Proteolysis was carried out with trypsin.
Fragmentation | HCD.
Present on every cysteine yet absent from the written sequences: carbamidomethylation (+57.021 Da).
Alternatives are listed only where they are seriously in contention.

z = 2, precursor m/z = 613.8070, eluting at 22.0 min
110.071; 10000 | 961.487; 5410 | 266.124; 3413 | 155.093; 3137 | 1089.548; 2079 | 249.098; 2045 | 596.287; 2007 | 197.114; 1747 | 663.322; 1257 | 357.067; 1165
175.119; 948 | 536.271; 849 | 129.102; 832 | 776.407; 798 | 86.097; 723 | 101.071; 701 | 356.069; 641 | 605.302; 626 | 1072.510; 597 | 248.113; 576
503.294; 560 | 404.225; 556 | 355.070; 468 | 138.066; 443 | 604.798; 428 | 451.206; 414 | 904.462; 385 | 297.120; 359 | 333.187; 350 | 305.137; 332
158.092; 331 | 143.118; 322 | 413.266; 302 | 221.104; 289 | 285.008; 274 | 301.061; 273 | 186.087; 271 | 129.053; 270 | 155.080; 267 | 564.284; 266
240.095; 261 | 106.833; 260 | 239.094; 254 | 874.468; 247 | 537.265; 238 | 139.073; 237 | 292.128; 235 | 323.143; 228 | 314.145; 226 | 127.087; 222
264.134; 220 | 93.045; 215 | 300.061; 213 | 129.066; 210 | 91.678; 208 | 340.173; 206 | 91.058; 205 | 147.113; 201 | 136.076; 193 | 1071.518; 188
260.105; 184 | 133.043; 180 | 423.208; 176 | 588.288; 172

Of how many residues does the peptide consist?
Number of residues: 11.

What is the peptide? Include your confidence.
HQGQICVAASR
Certainty: 99%

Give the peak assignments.
ion	m/z
immonium H	110.071
y9	961.487
b2	266.124
y10	1089.548
b2-NH3	249.098
y6	663.322
y1	175.119
y10-H2O²⁺	536.271
y7	776.407
immonium L/I	86.097
immonium Q	101.071
parent-H2O²⁺ iso1	605.302
y10-NH3	1072.510
b2-H2O	248.113
y5	503.294
y4	404.225
parent-H2O²⁺	604.798
b4	451.206
y8	904.462
y3	333.187
b3-H2O	305.137
y1-NH3	158.092
QG internal	186.087
b5	564.284
b3	323.143
QGQ internal	314.145
CV internal	260.105
immonium C(cam)	133.043
a4	423.208

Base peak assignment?
Ion: immonium H. m/z: 110.071. Corresponds to the immonium ion of histidine.